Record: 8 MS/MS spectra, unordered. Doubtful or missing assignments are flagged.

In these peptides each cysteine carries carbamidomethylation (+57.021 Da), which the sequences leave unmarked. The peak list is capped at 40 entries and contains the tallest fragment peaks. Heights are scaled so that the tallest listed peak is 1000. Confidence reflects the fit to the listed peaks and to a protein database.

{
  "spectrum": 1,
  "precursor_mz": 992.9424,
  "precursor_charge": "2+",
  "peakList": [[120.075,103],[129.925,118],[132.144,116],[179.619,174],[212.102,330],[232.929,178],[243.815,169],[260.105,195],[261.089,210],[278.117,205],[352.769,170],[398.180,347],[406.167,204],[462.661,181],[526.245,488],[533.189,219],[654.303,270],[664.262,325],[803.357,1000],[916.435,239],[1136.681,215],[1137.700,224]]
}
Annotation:
803.357	y6
916.435	y7
278.117	b2
406.167	b3
664.262	b5
260.105	b2-H2O
261.089	b2-NH3
526.245	internal-PNWQ
654.303	internal-PNWQQ
Ranking:
1. NYQEEYEILPNWQQM: probable
Modified residues: none | Precursor error: +1.5 ppm | Bond coverage: 5 of 14 | Protein's organism: Trichoplusia ni | Precursor neutral mass: 1983.870 Da

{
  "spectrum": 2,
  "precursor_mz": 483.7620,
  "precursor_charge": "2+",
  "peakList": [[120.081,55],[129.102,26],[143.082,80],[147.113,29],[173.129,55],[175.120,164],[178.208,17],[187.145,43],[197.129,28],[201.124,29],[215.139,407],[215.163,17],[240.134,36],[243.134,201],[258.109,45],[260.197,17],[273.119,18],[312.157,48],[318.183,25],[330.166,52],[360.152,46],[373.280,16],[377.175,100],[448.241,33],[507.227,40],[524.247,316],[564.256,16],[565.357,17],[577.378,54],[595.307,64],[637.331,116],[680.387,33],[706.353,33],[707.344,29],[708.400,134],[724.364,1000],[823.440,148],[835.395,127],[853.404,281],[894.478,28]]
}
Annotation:
147.113	y1
260.197	y2
373.280	y3
577.378	y5
823.440	y7
894.478	y8
143.082	b2
258.109	b3
129.102	y1-H2O
120.081	imm. F
Ranking:
1. AADMGFLLK selected as M+1: probable
Modified residues: none | Bond coverage: 7 of 8 | Protein's organism: Trichoplusia ni | Precursor neutral mass: 965.509 Da (M+1 peak)

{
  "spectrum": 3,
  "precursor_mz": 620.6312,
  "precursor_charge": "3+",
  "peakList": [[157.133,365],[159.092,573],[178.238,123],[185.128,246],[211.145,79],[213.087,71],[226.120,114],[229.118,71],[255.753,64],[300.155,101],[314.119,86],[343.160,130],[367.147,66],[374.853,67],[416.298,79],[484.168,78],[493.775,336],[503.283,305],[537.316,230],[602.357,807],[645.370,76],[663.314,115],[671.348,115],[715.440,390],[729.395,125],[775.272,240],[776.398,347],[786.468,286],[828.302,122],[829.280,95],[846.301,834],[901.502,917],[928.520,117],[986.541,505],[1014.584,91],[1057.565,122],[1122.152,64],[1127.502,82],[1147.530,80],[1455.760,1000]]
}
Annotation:
503.283	y4
602.357	y5
715.440	y6
786.468	y7
901.502	y8
1014.584	y9
775.272	b8
846.301	b9
671.348	y13-H2O^2
484.168	b5-NH3
828.302	b9-H2O
829.280	b9-NH3
157.133	internal-AI-CO
185.128	internal-AI
229.118	internal-ID
300.155	internal-AID
343.160	internal-VDQ
Ranking:
1. QN[Deamidated]GAECGGAIDAIVDQIK: probable
Modified residues: deamidation on N2 | Precursor error: -0.7 ppm | Bond coverage: 7 of 17 | Protein's organism: Trichoplusia ni | Precursor neutral mass: 1858.872 Da

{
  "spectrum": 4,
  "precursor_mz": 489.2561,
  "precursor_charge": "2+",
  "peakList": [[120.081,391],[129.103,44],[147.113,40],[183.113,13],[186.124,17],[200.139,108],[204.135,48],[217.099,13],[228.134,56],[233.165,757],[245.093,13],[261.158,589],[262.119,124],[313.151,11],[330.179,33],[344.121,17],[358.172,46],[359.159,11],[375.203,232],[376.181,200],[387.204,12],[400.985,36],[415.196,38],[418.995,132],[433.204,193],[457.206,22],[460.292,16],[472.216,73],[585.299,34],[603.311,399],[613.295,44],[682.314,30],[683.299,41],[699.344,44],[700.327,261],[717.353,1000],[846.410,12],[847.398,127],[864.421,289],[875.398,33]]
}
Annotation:
147.113	y1
204.135	y2
376.181	y4
433.204	y5
603.311	y7
864.421	y9
261.158	b2
375.203	b3
717.353	b7
129.103	y1-H2O
186.124	y2-H2O
358.172	y4-H2O
359.159	y4-NH3
847.398	y9-NH3
585.299	b6-NH3
699.344	b7-H2O
700.327	b7-NH3
233.165	a2
200.139	internal-NL-CO
228.134	internal-NL
262.119	internal-FN
120.081	imm. F
Ranking:
1. LFNLGGN[Deamidated]GGK: probable
Modified residues: deamidation on N7 | Precursor error: -0.2 ppm | Bond coverage: 8 of 9 | Protein's organism: Trichoplusia ni | Precursor neutral mass: 976.498 Da

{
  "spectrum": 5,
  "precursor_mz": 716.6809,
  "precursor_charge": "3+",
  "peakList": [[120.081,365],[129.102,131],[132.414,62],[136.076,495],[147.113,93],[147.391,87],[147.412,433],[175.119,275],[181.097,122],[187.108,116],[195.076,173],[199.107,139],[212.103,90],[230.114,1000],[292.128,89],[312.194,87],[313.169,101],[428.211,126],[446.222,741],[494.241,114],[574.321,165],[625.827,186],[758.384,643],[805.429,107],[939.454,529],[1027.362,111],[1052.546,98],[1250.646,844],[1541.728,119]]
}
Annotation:
147.113	y1
446.222	y4
574.321	y5
939.454	y7
1052.546	y8
1250.646	y10
625.827	y10^2
230.114	b2
129.102	y1-H2O
428.211	y4-H2O
758.384	y6-H2O
212.103	b2-H2O
181.097	internal-PT-H2O
187.108	internal-VS
199.107	internal-PT
292.128	internal-QY
312.194	internal-PTI
494.241	internal-YW[Oxidation]K
805.429	internal-PTIYW[Oxidation]K
120.081	imm. F
136.076	imm. Y
Ranking:
1. TQYDVSGFPTIYW[Oxidation]KPSDK: uncertain
Precursor neutral mass: 2147.021 Da

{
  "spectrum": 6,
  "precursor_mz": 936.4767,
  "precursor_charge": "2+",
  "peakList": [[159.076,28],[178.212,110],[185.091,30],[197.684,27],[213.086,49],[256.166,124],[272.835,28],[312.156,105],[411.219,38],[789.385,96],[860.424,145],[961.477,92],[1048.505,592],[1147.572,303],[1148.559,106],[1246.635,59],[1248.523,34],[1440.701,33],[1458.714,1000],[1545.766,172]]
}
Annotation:
789.385	y8
860.424	y9
961.477	y10
1048.505	y11
1147.572	y12
1246.635	y13
1458.714	y15
1545.766	y16
256.166	b3
1440.701	y15-H2O
159.076	internal-AS
185.091	internal-SP
213.086	internal-PD
312.156	internal-PDV
Ranking:
1. AALASPDVVSTASSASNAPR: probable
Modified residues: none | Precursor error: +0.2 ppm | Bond coverage: 9 of 19 | Protein's organism: Trichoplusia ni | Precursor neutral mass: 1870.939 Da

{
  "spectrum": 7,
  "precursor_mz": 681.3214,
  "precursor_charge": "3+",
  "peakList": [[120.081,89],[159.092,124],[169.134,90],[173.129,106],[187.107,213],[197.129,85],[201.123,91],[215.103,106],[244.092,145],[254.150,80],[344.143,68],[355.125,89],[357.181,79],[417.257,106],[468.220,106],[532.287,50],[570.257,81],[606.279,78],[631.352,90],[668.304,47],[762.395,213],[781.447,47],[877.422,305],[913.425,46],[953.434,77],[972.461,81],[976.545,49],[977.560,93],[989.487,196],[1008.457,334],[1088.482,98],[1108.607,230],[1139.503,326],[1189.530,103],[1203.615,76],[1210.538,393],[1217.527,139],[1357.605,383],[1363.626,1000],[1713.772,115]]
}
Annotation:
417.257	y3
532.287	y4
631.352	y5
762.395	y6
877.422	y7
1008.457	y8
1139.503	y9
570.257	y9^2
1210.538	y10
1357.605	y11
1713.772	y14
201.123	b2
173.129	a2
187.107	internal-VN[Deamidated]-CO
215.103	internal-VN[Deamidated]
244.092	internal-QD
120.081	imm. F
Ranking:
1. VTQDQLFAMMDMVN[Deamidated]NKR: secure
Modified residues: deamidation on N14 | Precursor error: -0.4 ppm | Bond coverage: 11 of 16 | Protein's organism: Trichoplusia ni | Precursor neutral mass: 2040.942 Da

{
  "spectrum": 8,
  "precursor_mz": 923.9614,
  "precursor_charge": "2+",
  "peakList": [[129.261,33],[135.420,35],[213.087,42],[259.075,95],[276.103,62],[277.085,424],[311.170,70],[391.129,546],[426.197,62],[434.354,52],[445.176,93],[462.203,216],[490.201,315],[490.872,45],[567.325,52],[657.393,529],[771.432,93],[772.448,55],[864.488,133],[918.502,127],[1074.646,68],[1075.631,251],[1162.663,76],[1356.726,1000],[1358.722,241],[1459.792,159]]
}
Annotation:
657.393	y6
771.432	y7
918.502	y8
1356.726	y12
277.085	b2
391.129	b3
490.201	b4
213.087	b2-CH4SO
259.075	b2-H2O
426.197	b4-CH4SO
462.203	a4
311.170	internal-NVP
Ranking:
1. M[Oxidation]ENVPNNIFNPVNISK selected as M+1: probable
Modified residues: oxidation on M1 | Bond coverage: 6 of 15 | Protein's organism: Trichoplusia ni | Precursor neutral mass: 1845.908 Da (M+1 peak)

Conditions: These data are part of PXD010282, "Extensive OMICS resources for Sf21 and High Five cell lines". Species listed for the study: Spodoptera frugiperda and Trichoplusia ni. Enzyme: trypsin. Charge deconvolution was applied to those fragments whose charge was readable.